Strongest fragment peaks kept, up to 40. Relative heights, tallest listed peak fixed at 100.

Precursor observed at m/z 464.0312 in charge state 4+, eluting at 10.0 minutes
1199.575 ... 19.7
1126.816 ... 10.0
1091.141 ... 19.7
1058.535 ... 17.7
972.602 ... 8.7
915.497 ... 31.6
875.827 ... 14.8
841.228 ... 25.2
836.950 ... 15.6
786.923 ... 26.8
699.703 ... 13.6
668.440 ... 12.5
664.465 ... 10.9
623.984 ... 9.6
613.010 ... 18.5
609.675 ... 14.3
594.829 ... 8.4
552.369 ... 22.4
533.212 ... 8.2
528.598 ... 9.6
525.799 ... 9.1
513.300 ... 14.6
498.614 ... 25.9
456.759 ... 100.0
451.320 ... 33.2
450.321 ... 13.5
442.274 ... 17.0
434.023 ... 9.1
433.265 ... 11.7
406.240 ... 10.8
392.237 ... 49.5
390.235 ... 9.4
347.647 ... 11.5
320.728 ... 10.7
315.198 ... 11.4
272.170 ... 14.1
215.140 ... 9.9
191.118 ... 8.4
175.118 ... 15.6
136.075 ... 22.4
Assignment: (+304.21)-HLLDELYITK(+304.21)
Reliability: firm
Chemical formula: C74[13C]14H143N15[15N]4O23
Theoretical neutral mass: 1852.0955 Da
Precursor error: +0.1 ppm
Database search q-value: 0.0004
Organism: Homo sapiens
Residues whose order the peaks leave open: none
Assigned peaks: 136.08 = Imm-Y, 215.14 = internal-IT, 390.24 = internal-LYI, 392.24 = b4++, 442.27 = b1, 451.32 = y1, 456.76 = b5++, 513.30 = b6++, 552.37 = y2, 594.83 = b7++, 668.44 = b3

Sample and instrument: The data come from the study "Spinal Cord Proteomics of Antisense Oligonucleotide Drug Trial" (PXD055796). Material from Homo sapiens was analysed. Experimental condition: run type: fraction series; material: spinal cord tissue; extract: high-pH reversed-phase peptide fraction; fraction: 05. Proteins were digested with trypsin. Fragmentation by HCD; spectra measured on Orbitrap Astral.